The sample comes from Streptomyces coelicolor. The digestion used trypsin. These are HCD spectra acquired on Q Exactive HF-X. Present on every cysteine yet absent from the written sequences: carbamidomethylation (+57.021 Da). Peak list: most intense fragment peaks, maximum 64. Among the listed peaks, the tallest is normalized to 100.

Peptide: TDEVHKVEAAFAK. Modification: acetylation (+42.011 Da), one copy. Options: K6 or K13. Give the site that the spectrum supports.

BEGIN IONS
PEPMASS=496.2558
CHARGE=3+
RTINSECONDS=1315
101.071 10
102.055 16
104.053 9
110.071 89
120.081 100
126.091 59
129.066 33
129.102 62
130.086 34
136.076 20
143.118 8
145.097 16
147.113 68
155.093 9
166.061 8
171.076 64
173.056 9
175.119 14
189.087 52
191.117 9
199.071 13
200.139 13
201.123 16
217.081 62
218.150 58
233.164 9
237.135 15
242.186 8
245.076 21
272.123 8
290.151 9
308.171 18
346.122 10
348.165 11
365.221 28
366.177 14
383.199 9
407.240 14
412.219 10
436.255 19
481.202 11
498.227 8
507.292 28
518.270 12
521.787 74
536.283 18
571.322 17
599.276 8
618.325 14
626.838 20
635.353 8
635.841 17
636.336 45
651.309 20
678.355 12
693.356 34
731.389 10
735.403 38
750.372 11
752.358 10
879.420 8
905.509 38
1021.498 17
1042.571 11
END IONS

The site of modification is K6; the peptide is TDEVHK(ac)VEAAFAK. The evidence from y1 at 147.113, y2 at 218.150 and y6 at 636.336 fits K6 and not K13.

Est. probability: 99%
Fragment assignments:
ion	m/z
y1	147.113
y2	218.150
y3	365.221
y4	436.255
y5	507.292
y6	636.336
y7	735.403
y8	905.509
y9	1042.571
y9^2	521.787
y10^2	571.322
y11^2	635.841
y12^2	693.356
b2	217.081
b3	346.122
b6	752.358
y1-18	129.102
y1-17	130.086
y2-18	200.139
y2-17	201.123
y6-18	618.325
y11-18^2	626.838
b2-18	199.071
a2	189.087
int VH	237.135
int DE	245.076
int EAA	272.123
int AAF	290.151
int HK(ac)	308.171
int EVH-18	348.165
int EVH	366.177
int VHK(ac)	407.240
int DEVH	481.202
int EVHK(ac)	536.283
immonium E	102.055
immonium H	110.071
immonium F	120.081
immonium K(ac)-17	126.091
immonium K(ac)	143.118